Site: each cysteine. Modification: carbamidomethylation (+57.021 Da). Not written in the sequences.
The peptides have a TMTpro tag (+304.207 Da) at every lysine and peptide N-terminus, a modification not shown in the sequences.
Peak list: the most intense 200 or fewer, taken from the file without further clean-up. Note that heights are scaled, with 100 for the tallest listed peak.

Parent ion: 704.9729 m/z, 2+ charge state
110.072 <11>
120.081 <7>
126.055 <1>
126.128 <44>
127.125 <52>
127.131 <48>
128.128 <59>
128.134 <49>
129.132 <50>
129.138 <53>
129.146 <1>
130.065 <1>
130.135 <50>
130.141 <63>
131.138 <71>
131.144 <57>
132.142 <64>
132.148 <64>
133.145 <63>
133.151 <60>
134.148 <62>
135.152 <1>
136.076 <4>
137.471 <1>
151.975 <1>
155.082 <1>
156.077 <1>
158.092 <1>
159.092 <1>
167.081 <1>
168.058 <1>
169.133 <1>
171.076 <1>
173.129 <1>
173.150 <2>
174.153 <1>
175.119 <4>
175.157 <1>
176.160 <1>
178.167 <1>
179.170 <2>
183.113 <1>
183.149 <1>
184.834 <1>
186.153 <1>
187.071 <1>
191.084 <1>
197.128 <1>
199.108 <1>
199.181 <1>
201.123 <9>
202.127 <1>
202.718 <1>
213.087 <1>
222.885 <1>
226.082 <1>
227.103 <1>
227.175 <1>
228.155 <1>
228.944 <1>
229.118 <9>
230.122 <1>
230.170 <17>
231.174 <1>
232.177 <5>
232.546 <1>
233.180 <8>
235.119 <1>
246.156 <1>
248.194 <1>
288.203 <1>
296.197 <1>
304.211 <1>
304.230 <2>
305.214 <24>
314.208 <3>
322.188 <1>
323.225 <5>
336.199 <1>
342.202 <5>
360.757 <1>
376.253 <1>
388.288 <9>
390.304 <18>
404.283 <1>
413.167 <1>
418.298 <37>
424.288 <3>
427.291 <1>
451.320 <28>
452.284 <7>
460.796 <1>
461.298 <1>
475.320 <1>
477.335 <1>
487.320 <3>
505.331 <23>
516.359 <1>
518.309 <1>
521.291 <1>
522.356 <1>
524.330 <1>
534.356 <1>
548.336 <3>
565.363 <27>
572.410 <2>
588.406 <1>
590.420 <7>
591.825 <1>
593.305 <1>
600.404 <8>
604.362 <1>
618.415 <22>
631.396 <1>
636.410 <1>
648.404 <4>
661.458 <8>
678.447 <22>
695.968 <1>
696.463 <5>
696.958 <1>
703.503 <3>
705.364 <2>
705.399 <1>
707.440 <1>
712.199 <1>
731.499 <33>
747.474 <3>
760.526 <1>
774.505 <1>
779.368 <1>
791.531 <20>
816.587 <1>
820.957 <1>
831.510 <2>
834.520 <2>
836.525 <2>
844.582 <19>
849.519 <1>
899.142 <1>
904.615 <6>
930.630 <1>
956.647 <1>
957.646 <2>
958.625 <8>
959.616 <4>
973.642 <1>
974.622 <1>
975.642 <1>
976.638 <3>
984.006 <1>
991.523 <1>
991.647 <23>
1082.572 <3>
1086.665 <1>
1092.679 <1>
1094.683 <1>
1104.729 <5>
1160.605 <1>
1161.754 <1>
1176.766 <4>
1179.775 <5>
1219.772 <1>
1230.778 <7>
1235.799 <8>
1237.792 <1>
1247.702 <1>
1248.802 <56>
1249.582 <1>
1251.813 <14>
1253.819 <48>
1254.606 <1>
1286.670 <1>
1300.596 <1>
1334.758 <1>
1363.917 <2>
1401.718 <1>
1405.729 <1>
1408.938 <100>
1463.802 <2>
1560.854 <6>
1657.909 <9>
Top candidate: ISILLNK [0.35]; else LSILLNK [0.30]; else ISLLLNK [0.30]
I/L variants: identical fragment masses.
Fragment matches, taking the likeliest candidate: p+ 1408.94 | reporter 131.14 | reporter 132.14 | reporter 132.15 | reporter 133.15 | reporter 130.14 | reporter 134.15 | reporter 133.15 | reporter 128.13 | reporter 131.14 | reporter 129.14 | reporter 127.13 | reporter 130.14 | reporter 129.13 | reporter 128.13 | reporter 127.13 | reporter 126.13 | b1+ 418.30 | b4+ 731.50 | y1+ 451.32 | y2+ 565.36 | intact tag 305.21 | y6+ 991.65 | b2+ 505.33 | b3+ 618.42 | y3+ 678.45 | y4+ 791.53 | b5+ 844.58 | a1+ 390.30 | internal-SI 201.12 | b6+ 958.63 | b3-H2O+ 600.40 | a3+ 590.42 | y5+ 904.62 | p-NH3++ 696.46 | b6+ isotope 959.62 | b2-H2O+ 487.32 | internal-SIL 314.21 | a4+ 703.50 | y2-NH3+ 548.34 | internal-IL-CO 199.18 | a2+ 477.34 | y6-NH3+ 974.62 | a5+ 816.59 | y4-NH3+ 774.51 | p-H2O++ 695.97 | internal-SI isotope 202.13 | y6-H2O+ 973.64 | internal-SIL-H2O 296.20 | internal-SI-CO 173.13 | p-NH3++ isotope 696.96 | a6+ 930.63 | internal-SI-H2O 183.11 | internal-SILL 427.29 | internal-IL 227.18 | reporter 135.15 | reporter 129.15

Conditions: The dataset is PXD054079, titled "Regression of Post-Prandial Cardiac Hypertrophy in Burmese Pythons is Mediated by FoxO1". Sampled organism(s): Python bivittatus. The sample: material: heart ventricle tissue; mixed: pooled feeding timepoints (TMT multiplex). Proteins were digested with trypsin. The peptides were measured on Q Exactive HF-X. Fragment peaks have been charge-reduced to 1+ wherever their charge could be determined.